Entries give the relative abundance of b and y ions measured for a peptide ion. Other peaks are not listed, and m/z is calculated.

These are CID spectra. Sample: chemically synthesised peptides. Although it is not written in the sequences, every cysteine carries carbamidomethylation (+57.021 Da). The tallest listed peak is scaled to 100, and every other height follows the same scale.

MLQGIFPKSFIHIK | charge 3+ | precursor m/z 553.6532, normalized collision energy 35
- 245.132|6 = b2
- 373.190|4 = b3
- 485.298|2 = y8²⁺
- 510.340|4 = y4
- 558.832|1 = y9²⁺
- 615.374|1 = y10²⁺
- 643.885|19 = y11²⁺
- 690.364|1 = b6
- 700.381|15 = b12²⁺
- 707.914|100 = y12²⁺
- 744.440|2 = y6
- 756.923|1 = b13²⁺
- 764.456|30 = y13²⁺

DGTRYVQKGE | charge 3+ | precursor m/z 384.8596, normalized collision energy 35
- 148.060|3 = y1
- 173.056|5 = b2
- 215.606|3 = b4²⁺
- 231.121|5 = y4²⁺
- 274.103|7 = b3
- 280.656|8 = y5²⁺
- 297.138|2 = b5²⁺
- 333.177|18 = y3
- 346.672|25 = b6²⁺
- 362.187|3 = y6²⁺
- 410.701|2 = b7²⁺
- 430.204|3 = b4
- 440.238|12 = y7²⁺
- 461.235|100 = y4
- 490.762|47 = y8²⁺
- 503.259|10 = b9²⁺
- 519.272|18 = y9²⁺
- 560.304|5 = y5
- 593.268|2 = b5

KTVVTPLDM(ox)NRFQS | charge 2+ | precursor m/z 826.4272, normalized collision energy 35
- 329.218|3 = b3
- 428.287|8 = b4
- 501.270|3 = b9²⁺
- 529.334|19 = b5
- 537.278|3 = y4
- 562.264|5 = y9²⁺
- 612.788|5 = y10²⁺
- 636.342|7 = b11²⁺
- 651.321|5 = y5
- 662.322|5 = y11²⁺
- 709.877|7 = b12²⁺
- 711.856|2 = y12²⁺
- 739.471|5 = b7
- 762.380|7 = y13²⁺
- 773.906|36 = b13²⁺
- 798.356|53 = y6
- 854.498|25 = b8
- 913.383|8 = y7
- 1026.467|3 = y8
- 1123.520|100 = y9
- 1224.568|46 = y10
- 1323.636|15 = y11
- 1422.705|7 = y12
- 1523.752|5 = y13

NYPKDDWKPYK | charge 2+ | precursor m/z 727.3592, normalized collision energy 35
- 278.114|2 = b2
- 310.176|2 = y2
- 375.166|1 = b3
- 407.229|24 = y3
- 503.261|1 = b4
- 535.324|3 = y4
- 540.280|3 = y8²⁺
- 572.775|2 = b9²⁺
- 588.806|100 = y9²⁺
- 618.288|6 = b5
- 654.306|5 = b10²⁺
- 670.338|22 = y10²⁺
- 721.403|13 = y5
- 733.315|3 = b6
- 836.430|8 = y6
- 919.394|3 = b7
- 951.457|9 = y7
- 1047.489|18 = b8
- 1079.552|2 = y8
- 1176.605|28 = y9

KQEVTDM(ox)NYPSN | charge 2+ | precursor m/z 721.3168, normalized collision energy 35
- 220.093|1 = y2
- 317.146|45 = y3
- 386.203|2 = b3
- 424.695|1 = b7²⁺
- 480.209|6 = y4
- 485.272|11 = b4
- 563.248|4 = b9²⁺
- 586.320|6 = b5
- 594.252|3 = y5
- 611.774|6 = b10²⁺
- 655.290|11 = b11²⁺
- 701.346|7 = b6
- 741.287|3 = y6
- 848.382|4 = b7
- 856.314|4 = y7
- 957.362|10 = y8
- 962.425|8 = b8
- 1056.430|3 = y9
- 1125.488|100 = b9
- 1185.473|2 = y10

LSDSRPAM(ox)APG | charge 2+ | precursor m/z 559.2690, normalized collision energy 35
- 173.092|23 = y2
- 201.123|4 = b2
- 244.129|12 = y3
- 316.150|6 = b3
- 358.181|2 = y7²⁺
- 391.165|4 = y4
- 401.697|3 = y8²⁺
- 403.182|3 = b4
- 437.708|4 = b8²⁺
- 459.211|11 = y9²⁺
- 462.202|2 = y5
- 473.227|46 = b9²⁺
- 502.727|9 = y10²⁺
- 521.753|100 = b10²⁺
- 715.356|7 = y7
- 727.373|6 = b7
- 802.388|7 = y8
- 874.409|27 = b8
- 917.415|13 = y9
- 945.446|90 = b9
- 1004.447|2 = y10

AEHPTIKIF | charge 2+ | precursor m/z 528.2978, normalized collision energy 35
- 166.086|4 = y1
- 201.087|4 = b2
- 279.170|14 = y2
- 311.202|1 = y5²⁺
- 338.146|51 = b3
- 359.729|5 = y6²⁺
- 389.216|8 = b7²⁺
- 407.265|8 = y3
- 428.258|100 = y7²⁺
- 435.199|4 = b4
- 445.758|81 = b8²⁺
- 492.779|5 = y8²⁺
- 520.349|10 = y4
- 536.246|3 = b5
- 621.397|5 = y5
- 649.330|15 = b6
- 718.450|77 = y6
- 777.425|38 = b7
- 855.509|5 = y7
- 890.509|7 = b8

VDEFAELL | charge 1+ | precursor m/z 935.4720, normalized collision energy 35
- 445.266|2 = y4
- 491.214|2 = b4
- 562.251|5 = b5
- 592.334|8 = y5
- 691.293|27 = b6
- 721.377|2 = y6
- 804.377|100 = b7
- 836.404|3 = y7

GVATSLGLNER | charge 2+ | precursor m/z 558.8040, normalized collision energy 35
- 228.134|4 = b3
- 304.162|5 = y2
- 329.182|8 = b4
- 416.214|8 = b5
- 418.204|26 = y3
- 445.241|6 = y8²⁺
- 480.759|29 = y9²⁺
- 529.298|44 = b6
- 530.293|6 = y10²⁺
- 531.289|18 = y4
- 586.320|6 = b7
- 588.310|100 = y5
- 699.404|15 = b8
- 701.394|34 = y6
- 788.426|30 = y7
- 813.446|4 = b9
- 889.474|21 = y8
- 942.489|4 = b10
- 960.511|14 = y9

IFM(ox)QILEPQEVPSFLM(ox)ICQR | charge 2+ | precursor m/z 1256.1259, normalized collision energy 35
- 463.208|4 = y3
- 536.254|4 = b4
- 576.292|2 = y4
- 633.820|2 = y10²⁺
- 649.338|8 = b5
- 698.342|2 = y11²⁺
- 723.328|6 = y5
- 762.422|8 = b6
- 810.897|1 = y13²⁺
- 836.412|7 = y6
- 875.419|3 = y14²⁺
- 891.464|38 = b7
- 983.480|3 = y7
- 988.517|1 = b8
- 1052.532|2 = y17²⁺
- 1070.512|2 = y8
- 1116.576|3 = b9
- 1126.050|3 = y18²⁺
- 1167.565|100 = y9
- 1245.618|3 = b10
- 1266.633|6 = y10
- 1344.687|44 = b11
- 1395.676|4 = y11
- 1523.734|1 = y12
- 1620.787|97 = y13
- 1675.840|4 = b14
- 1749.830|18 = y14
- 1788.924|3 = b15
- 1862.914|9 = y15

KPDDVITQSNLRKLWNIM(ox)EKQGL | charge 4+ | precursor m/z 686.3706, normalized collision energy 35
- 226.155|5 = b2
- 317.182|3 = y3
- 341.182|5 = b3
- 385.208|2 = b7²⁺
- 417.723|3 = y7²⁺
- 445.277|5 = y4
- 456.209|5 = b4
- 511.285|2 = y12³⁺
- 536.974|5 = b14³⁺
- 549.775|11 = b10²⁺
- 555.277|11 = b5
- 567.784|2 = y9²⁺
- 574.320|8 = y5
- 586.994|3 = y14³⁺
- 599.000|8 = b15³⁺
- 606.317|3 = b11²⁺
- 616.005|3 = y15³⁺
- 624.326|5 = y10²⁺
- 637.015|12 = b16³⁺
- 658.691|44 = y16³⁺
- 668.361|28 = b6
- 674.709|9 = b17³⁺
- 692.374|5 = y17³⁺
- 721.355|20 = y6
- 723.721|5 = b18³⁺
- 730.068|11 = y18³⁺
- 748.415|5 = b13²⁺
- 763.091|22 = y19³⁺
- 766.424|12 = y12²⁺
- 769.409|5 = b7
- 801.434|22 = y20³⁺
- 804.957|8 = b14²⁺
- 809.434|22 = b20³⁺
- 822.966|3 = y13²⁺
- 834.439|28 = y7
- 839.776|36 = y21³⁺
- 852.120|20 = b21³⁺
- 871.127|6 = b22³⁺
- 872.127|100 = y22³⁺
- 879.988|5 = y14²⁺
- 897.468|8 = b8
- 923.504|8 = y15²⁺
- 948.482|9 = y8
- 955.018|5 = b16²⁺
- 984.500|2 = b9
- 987.533|6 = y16²⁺
- 1011.560|5 = b17²⁺
- 1038.057|16 = y17²⁺
- 1094.599|8 = y18²⁺
- 1098.543|2 = b10
- 1134.561|3 = y9
- 1144.133|2 = y19²⁺
- 1149.599|8 = b19²⁺
- 1201.647|2 = y20²⁺

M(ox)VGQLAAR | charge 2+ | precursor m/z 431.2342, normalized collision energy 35
- 175.119|10 = y1
- 246.156|13 = y2
- 247.111|26 = b2
- 304.133|7 = b3
- 317.193|26 = y3
- 357.716|2 = y7²⁺
- 545.275|10 = b5
- 558.336|15 = y5
- 615.357|100 = y6
- 616.312|32 = b6
- 687.349|3 = b7
- 714.426|4 = y7

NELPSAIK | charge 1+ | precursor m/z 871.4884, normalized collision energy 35
- 260.197|1 = y2
- 331.234|4 = y3
- 357.177|10 = b3
- 418.266|2 = y4
- 454.230|5 = b4
- 515.319|100 = y5
- 541.262|2 = b5
- 612.299|23 = b6
- 628.403|47 = y6
- 725.383|50 = b7
- 757.445|6 = y7

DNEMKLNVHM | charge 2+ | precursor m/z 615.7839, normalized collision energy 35
- 230.077|16 = b2
- 287.117|42 = y2
- 359.120|28 = b3
- 371.207|1 = y6²⁺
- 386.186|11 = y3
- 436.728|8 = y7²⁺
- 472.729|10 = b8²⁺
- 490.160|12 = b4
- 500.229|26 = y4
- 501.249|16 = y8²⁺
- 541.258|88 = b9²⁺
- 558.270|100 = y9²⁺
- 731.339|13 = b6
- 741.408|44 = y6
- 845.382|10 = b7
- 872.448|44 = y7
- 944.451|81 = b8
- 1001.491|9 = y8
- 1081.510|3 = b9